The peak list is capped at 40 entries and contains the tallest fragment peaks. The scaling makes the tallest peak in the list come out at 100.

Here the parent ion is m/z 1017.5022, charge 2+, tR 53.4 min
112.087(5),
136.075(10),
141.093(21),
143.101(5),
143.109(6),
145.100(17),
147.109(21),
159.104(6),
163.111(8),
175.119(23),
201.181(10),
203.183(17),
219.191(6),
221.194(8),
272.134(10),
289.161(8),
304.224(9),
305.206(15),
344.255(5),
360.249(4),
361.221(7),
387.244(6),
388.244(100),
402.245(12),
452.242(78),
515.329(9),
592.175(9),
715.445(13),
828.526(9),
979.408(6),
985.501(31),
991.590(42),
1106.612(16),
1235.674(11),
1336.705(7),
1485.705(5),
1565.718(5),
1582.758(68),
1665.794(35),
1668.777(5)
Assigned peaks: 175.119: y1 +R; 289.161: y2 +N; 402.245: y3 +L; 515.329: y4 +I; 715.445: y6 +SL; 828.526: y7 +L; 991.590: y8 +Y; 1106.612: y9 +D; 1336.705: y11 +TE; 1485.705: y12 +C[Methylthio]; 1582.758: y13 +P; 452.242: b1 +[iTRAQ8plex]-M[Oxidation]; 272.134: y2-NH3; 1565.718: y13-NH3; 979.408: b6-CH4SO; 985.501: p-CH4SO++; 592.175: int(PC[Methylthio]TED); 112.087: imm. R-NH3; 136.075: imm. Y
Putative peptide: [iTRAQ8plex]-M[Oxidation]PC[Methylthio]TEDYLSLILNR
Certainty: 0.99
Mods: an iTRAQ 8-plex tag on the N-terminus, oxidation on M1 and methylthio (MMTS) blocking on C3; Chemical formula: C80[13C]7H144N21[15N]O27S3; Monoisotopic mass: 2032.9939 Da; Error: -2.0 ppm; Source protein: Albumin (ALB, P02769); Location: 469-482; Protein's organism: Bos taurus; Measured neutral mass: 2032.990 Da; Stretches of unproven order: T4-E5, S9-L10

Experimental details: Taxonomy: Trichinella pseudospiralis. Sample conditions: material: excretory-secretory products of muscle larvae; time: muscle larva stage; isolates mixed: USA, Australia, Russia (2 channels each). The digest was prepared with trypsin. Measured on Q Exactive.